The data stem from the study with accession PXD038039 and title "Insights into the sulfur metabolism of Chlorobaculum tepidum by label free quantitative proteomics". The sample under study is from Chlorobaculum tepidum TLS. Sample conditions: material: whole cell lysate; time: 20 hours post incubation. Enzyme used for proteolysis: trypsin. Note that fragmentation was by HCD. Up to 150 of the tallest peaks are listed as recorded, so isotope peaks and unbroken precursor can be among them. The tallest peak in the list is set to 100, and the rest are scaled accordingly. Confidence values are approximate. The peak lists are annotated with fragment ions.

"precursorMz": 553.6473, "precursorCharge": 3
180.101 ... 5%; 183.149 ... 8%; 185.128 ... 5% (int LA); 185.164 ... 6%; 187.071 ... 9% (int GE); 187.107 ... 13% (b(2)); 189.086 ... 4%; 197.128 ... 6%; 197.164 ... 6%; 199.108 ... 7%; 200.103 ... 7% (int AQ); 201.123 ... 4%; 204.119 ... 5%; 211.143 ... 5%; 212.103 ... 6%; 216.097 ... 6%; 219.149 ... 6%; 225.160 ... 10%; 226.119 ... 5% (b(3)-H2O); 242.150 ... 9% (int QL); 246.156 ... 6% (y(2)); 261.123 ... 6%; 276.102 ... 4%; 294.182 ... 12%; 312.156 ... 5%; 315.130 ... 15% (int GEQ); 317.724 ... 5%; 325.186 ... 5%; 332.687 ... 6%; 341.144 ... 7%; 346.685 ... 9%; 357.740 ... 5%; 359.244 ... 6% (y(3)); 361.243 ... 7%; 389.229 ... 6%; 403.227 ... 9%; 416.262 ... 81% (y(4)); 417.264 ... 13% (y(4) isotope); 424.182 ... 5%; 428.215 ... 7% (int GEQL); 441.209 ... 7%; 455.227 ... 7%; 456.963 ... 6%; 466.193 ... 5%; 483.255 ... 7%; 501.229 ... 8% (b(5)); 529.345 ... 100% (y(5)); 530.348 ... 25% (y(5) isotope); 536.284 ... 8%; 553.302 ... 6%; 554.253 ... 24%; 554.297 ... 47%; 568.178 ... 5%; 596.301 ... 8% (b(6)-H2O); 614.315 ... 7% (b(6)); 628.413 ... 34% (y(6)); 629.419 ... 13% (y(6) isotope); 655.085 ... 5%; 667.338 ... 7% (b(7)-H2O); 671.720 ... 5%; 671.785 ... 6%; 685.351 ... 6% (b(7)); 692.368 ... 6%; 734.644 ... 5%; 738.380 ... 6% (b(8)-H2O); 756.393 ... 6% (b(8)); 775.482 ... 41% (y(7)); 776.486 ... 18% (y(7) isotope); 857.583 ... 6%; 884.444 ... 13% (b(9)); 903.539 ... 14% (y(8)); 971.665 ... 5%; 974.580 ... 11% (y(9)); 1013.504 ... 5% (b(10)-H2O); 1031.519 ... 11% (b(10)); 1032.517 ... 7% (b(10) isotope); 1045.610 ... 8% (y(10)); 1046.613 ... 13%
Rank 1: SVGEQLAAQFVIGLAR, probability 99%
Elemental formula: C74H123N21O22
Mass error: +3.0 ppm
Share of listed intensity explained: 60%
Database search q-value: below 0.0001
Protein: DNA-directed RNA polymerase subunit beta (rpoB, Q8KG15)
Location: 443-458
Order taken from the database: S1-V2, G3-Q5, A15-R16